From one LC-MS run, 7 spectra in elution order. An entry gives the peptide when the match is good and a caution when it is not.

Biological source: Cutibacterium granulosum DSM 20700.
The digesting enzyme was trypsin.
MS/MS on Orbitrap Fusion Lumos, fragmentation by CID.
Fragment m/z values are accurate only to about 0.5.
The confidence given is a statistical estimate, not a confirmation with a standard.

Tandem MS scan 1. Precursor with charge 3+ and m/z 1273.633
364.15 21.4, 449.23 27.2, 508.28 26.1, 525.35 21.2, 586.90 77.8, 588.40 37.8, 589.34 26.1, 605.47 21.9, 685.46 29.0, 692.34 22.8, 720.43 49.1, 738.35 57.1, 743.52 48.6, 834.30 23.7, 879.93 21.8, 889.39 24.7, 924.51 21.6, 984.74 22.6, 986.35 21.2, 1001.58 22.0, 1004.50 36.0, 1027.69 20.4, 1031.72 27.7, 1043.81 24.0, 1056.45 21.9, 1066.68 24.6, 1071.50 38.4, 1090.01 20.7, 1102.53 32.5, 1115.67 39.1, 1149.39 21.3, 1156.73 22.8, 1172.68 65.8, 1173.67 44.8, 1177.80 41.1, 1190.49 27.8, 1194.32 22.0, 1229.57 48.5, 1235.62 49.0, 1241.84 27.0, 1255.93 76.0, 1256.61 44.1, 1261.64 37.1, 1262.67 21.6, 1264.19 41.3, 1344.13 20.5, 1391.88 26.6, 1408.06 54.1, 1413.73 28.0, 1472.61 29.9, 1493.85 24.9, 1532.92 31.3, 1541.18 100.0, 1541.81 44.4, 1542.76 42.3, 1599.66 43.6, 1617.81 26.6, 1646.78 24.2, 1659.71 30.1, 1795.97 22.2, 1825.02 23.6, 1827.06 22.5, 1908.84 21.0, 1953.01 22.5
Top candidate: N(deam)GVHTLDHEWAENLPVTFAAEVVDEPGNHIPRPR as its M+1 isotope
Estimated confidence: uncertain, 60%
Could also be: N(deam)GVHTLDHEWAENLPVTFAAEVVDEPGNHIPR(cit)PR (outside chance, 10%); N(deam)GVHTLDHEWAENLPVTFAAEVVDEPGN(deam)HIPRPR (outside chance, 5%); something else (outside chance, 25%)
Peak assignments for the first candidate:
m/z 508.28: y4-NH3
m/z 525.35: y4
m/z 720.43: b7-H2O
m/z 738.35: b7
m/z 743.52: y13(2+)
m/z 889.39: y7
m/z 986.35: b9-H2O
m/z 1004.50: b9
m/z 1027.69: y27(3+)
m/z 1031.72: b18(2+)
m/z 1043.81: y9 or y19-H2O(2+)
m/z 1102.53: b20(2+)
m/z 1172.68: y10
m/z 1173.67: y10+i
m/z 1190.49: b10
m/z 1261.64: b11
m/z 1262.67: b11+i
m/z 1408.06: y25(2+)
m/z 1472.61: y26(2+)
m/z 1541.18: y27(2+)
m/z 1599.66: b14-H2O
m/z 1617.81: b14
m/z 1795.97: b16-H2O

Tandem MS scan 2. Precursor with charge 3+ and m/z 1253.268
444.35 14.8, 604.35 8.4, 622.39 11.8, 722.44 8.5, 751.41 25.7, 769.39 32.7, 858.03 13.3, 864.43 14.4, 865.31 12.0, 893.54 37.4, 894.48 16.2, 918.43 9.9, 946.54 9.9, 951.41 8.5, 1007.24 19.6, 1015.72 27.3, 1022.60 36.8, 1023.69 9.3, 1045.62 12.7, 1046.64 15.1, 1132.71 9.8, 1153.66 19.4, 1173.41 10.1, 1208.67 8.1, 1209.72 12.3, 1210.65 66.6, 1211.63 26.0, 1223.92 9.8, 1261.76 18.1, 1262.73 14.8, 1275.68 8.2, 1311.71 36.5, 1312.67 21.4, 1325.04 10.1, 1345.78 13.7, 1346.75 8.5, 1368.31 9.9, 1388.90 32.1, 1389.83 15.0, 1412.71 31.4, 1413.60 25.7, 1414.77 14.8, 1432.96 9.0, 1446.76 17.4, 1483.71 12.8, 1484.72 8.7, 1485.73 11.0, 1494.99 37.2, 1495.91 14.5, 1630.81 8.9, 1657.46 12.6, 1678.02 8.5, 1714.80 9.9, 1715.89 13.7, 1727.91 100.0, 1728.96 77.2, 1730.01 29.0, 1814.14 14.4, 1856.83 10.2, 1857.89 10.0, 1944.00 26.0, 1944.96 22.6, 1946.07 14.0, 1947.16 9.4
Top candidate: TLDEYFPN(deam)KVHQ(deam)QIVSEPFATTGMEGNYDVVAR
Estimated confidence: uncertain, 40%
Could also be: TLDEYFPN(deam)KVHQQ(deam)IVSEPFATTGMEGNYDVVAR (uncertain, 40%); TLDEYFPN(deam)KVHQQIVSEPFATTGMEGNYDVVAR as its M+1 isotope (outside chance, 5%); something else (outside chance, 15%)
Peak assignments for the first candidate:
m/z 444.35: y4
m/z 604.35: b5-H2O
m/z 622.39: b5
m/z 722.44: y6
m/z 751.41: b6-H2O
m/z 769.39: b6
m/z 864.43: y16(2+)
m/z 893.54: y8
m/z 894.48: y8+i
m/z 1022.60: y9
m/z 1023.69: y9+i
m/z 1046.64: y28(3+)
m/z 1153.66: y10
m/z 1208.67: b10
m/z 1210.65: y11
m/z 1211.63: y11+i
m/z 1275.68: y23(2+)
m/z 1311.71: y12
m/z 1312.67: y12+i
m/z 1345.78: b11
m/z 1346.75: b11+i
m/z 1412.71: y13
m/z 1413.60: y13+i
m/z 1446.76: y26(2+) or a12
m/z 1483.71: y14
m/z 1484.72: y14+i
m/z 1494.99: y27(2+)
m/z 1630.81: y15
m/z 1714.80: y30(2+)
m/z 1715.89: b14
m/z 1727.91: y16
m/z 1728.96: y16+i
m/z 1856.83: y17
m/z 1857.89: y17+i
m/z 1944.00: y18
m/z 1944.96: y18+i

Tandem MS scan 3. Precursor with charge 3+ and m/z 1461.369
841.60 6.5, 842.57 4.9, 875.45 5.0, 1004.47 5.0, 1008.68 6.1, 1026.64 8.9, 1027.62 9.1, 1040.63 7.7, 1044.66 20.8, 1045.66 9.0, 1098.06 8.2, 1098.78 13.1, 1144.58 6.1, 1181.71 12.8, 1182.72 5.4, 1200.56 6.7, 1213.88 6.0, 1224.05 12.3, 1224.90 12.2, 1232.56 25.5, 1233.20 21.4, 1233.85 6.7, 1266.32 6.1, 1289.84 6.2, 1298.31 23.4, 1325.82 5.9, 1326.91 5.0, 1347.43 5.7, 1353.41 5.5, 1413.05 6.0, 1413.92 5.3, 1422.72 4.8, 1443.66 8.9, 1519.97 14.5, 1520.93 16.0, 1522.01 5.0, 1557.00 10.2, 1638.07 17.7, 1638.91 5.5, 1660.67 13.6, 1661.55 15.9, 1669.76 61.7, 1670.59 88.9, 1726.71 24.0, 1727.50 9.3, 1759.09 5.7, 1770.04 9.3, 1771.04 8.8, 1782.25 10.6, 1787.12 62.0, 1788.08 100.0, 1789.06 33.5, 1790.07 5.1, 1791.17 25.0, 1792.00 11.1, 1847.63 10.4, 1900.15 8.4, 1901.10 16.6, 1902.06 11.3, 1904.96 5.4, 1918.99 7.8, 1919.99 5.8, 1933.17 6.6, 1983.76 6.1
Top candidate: TTDVTGNIELPEGTEMVMPGDN(deam)TTM(ox)SVHLIHPVAMEEQLK
Estimated confidence: outside chance, 35%
Could also be: TTDVTGNIELPEGTEMVMPGDNTTM(ox)SVHLIHPVAMEEQ(deam)LK (outside chance, 20%); TTDVTGNIELPEGTEMVMPGDN(deam)TTMSVHLIHPVAM(ox)EEQLK (outside chance, 20%); something else (outside chance, 25%)
Peak assignments for the first candidate:
m/z 1026.64: b10-H2O or y9-H2O
m/z 1027.62: b10-NH3 or y9-NH3
m/z 1040.63: y18(2+)
m/z 1044.66: y9 or b10
m/z 1098.06: y19(2+)
m/z 1181.71: y10
m/z 1182.72: y10+i
m/z 1298.31: y23(2+)
m/z 1557.00: y28(2+)
m/z 1669.76: y30(2+) or b31(2+)
m/z 1726.71: y31(2+)
m/z 1759.09: b33-H2O(2+)
m/z 1770.04: b17-H2O
m/z 1771.04: b17-H2O+i
m/z 1788.08: b17
m/z 1789.06: b17+i
m/z 1791.17: y32(2+)
m/z 1847.63: y33(2+)
m/z 1901.10: b18-H2O
m/z 1902.06: b18-H2O+i
m/z 1918.99: b18
m/z 1919.99: b18+i
m/z 1933.17: y35(2+)
m/z 1983.76: y36(2+)

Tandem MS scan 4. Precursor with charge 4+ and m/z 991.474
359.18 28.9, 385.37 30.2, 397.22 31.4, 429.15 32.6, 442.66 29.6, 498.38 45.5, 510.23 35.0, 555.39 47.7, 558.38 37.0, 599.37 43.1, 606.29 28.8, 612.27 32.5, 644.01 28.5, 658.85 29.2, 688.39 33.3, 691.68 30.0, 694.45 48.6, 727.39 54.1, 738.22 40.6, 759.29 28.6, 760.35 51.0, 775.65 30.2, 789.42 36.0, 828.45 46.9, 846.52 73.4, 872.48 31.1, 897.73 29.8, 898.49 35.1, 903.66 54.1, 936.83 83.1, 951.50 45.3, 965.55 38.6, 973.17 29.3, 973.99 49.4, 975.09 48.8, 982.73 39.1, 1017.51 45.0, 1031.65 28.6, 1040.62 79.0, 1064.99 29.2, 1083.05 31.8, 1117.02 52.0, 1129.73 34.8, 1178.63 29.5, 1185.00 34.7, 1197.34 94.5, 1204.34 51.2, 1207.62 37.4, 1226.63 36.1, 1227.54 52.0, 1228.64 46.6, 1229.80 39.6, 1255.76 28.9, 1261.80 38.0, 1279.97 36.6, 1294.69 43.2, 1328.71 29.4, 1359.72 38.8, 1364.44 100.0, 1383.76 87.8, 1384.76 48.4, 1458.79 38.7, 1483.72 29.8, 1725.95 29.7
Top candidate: IATETTDLADGDLAALNNSFGFGGHN(deam)VTLAFTN(deam)QHATR
Estimated confidence: favoured, 65%
Could also be: IATETTDLADGDLAALNNSFGFGGHN(deam)VTLAFTNQ(deam)HATR (outside chance, 5%); something else (outside chance, 30%)
Peak assignments for the first candidate:
m/z 612.27: y5
m/z 658.85: b13(2+)
m/z 727.39: y6
m/z 760.35: y21(3+)
m/z 828.45: y7
m/z 1017.51: b20(2+)
m/z 1031.65: b10
m/z 1359.72: y12
m/z 1458.79: b15
m/z 1725.95: y16

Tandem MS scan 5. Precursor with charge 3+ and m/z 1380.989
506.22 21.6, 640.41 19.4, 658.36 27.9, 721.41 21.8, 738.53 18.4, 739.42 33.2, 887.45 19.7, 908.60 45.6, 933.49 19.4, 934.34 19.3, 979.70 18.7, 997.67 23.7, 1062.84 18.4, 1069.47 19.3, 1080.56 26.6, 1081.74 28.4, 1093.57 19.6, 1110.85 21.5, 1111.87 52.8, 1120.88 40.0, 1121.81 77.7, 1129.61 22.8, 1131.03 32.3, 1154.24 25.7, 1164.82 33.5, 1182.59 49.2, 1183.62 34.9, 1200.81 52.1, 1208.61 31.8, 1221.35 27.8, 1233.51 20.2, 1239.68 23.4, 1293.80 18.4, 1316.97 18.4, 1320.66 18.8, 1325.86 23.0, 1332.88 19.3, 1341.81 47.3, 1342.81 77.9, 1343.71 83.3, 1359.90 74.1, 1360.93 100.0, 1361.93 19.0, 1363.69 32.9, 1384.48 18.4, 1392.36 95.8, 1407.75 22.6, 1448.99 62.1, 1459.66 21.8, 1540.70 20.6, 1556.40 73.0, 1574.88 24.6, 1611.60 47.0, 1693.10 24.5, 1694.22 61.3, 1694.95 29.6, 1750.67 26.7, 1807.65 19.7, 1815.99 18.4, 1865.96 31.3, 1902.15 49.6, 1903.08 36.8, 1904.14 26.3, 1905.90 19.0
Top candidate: TLVNTNIFQSQIPGGMLSNMESQLEAQGAGDRMDEVMK as its M+1 isotope
Estimated confidence: outside chance, 20%
Could also be: TLVNTNIFQSQIPGGMLSNMESQ(deam)LEAQGAGDRMDEVMK (outside chance, 15%); TLVNTNIFQSQIPGGMLSNMESQLEAQ(deam)GAGDRMDEVMK (outside chance, 15%); TLVNTNIFQSQIPGGMLSN(deam)MESQLEAQGAGDRMDEVMK (outside chance, 15%); something else (outside chance, 35%)
Peak assignments for the first candidate:
m/z 506.22: y4
m/z 738.53: b7-H2O
m/z 908.60: y7
m/z 997.67: y18(2+)
m/z 1080.56: y9
m/z 1208.61: y11
m/z 1293.80: b24-H2O(2+)
m/z 1341.81: b12-H2O
m/z 1342.81: y25(2+)
m/z 1359.90: b12
m/z 1407.75: y13
m/z 1693.10: y31(2+)
m/z 1694.95: b32(2+)
m/z 1902.15: b18
m/z 1903.08: b18+i

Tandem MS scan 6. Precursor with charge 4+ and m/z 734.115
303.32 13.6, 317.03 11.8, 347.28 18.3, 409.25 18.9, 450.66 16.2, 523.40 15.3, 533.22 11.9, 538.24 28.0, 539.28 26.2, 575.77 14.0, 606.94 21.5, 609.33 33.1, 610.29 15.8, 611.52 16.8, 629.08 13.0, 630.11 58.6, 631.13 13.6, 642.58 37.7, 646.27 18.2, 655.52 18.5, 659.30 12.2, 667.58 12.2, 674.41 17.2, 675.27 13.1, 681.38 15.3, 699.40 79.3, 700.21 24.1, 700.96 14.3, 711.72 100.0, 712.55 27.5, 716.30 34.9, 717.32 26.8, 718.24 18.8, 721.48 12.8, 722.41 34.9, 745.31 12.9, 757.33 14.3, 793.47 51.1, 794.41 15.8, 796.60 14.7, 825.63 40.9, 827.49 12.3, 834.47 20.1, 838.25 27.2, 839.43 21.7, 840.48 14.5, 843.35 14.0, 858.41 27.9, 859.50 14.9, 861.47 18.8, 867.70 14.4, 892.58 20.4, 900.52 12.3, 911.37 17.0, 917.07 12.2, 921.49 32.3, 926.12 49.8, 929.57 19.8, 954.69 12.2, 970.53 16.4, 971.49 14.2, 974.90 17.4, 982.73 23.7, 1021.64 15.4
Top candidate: RLGVIGAN(deam)GMIEADIYGN(deam)VNSTHVMGSR
Estimated confidence: uncertain, 40%
Could also be: RLGVIGAN(deam)GMIEADIYGNVN(deam)STHVMGSR (outside chance, 30%); something else (outside chance, 30%)
Peak assignments for the first candidate:
m/z 409.25: b4-NH3
m/z 606.94: b12(2+)
m/z 642.58: b13(2+)
m/z 699.40: y19(3+) or b14(2+)
m/z 825.63: y15(2+)
m/z 838.25: b16(2+)
m/z 861.47: y16(2+)
m/z 926.12: y17(2+)
m/z 970.53: b10
m/z 982.73: y18(2+)

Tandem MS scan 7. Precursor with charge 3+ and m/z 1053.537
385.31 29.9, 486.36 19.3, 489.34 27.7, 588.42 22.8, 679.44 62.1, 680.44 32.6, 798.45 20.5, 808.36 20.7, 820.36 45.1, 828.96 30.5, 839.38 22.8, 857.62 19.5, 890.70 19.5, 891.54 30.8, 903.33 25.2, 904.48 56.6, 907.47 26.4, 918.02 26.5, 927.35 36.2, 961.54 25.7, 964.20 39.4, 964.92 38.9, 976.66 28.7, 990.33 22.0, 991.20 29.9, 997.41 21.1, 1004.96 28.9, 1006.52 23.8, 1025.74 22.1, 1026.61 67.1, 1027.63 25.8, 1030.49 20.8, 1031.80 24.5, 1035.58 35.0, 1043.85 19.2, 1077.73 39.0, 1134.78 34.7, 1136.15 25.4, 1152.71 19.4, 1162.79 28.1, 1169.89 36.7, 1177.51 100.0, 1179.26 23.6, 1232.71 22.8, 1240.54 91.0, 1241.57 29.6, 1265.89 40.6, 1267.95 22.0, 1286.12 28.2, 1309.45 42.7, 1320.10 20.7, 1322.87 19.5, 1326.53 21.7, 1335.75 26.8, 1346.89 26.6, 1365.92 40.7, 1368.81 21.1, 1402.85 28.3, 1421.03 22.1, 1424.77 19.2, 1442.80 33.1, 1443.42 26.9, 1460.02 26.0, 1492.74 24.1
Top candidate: GIKENHPDVQ(deam)INLHC(cam)HSTTGVTMVTLQK
Estimated confidence: uncertain, 50%
Could also be: GIKENHPDVQIN(deam)LHC(cam)HSTTGVTMVTLQK (uncertain, 40%)
Peak assignments for the first candidate:
m/z 489.34: y4
m/z 588.42: y5
m/z 679.44: b6
m/z 680.44: b6+i
m/z 820.36: y7
m/z 891.54: b8
m/z 964.20: y17(2+)
m/z 976.66: y9
m/z 991.20: b17(2+)
m/z 1004.96: b27(3+)
m/z 1077.73: y10
m/z 1134.78: y20(2+)
m/z 1232.71: b11
m/z 1240.54: y22(2+)
m/z 1265.89: y12
m/z 1286.12: b23(2+)
m/z 1309.45: y23(2+)
m/z 1335.75: b24(2+)
m/z 1346.89: b12
m/z 1402.85: y13
m/z 1442.80: b26(2+)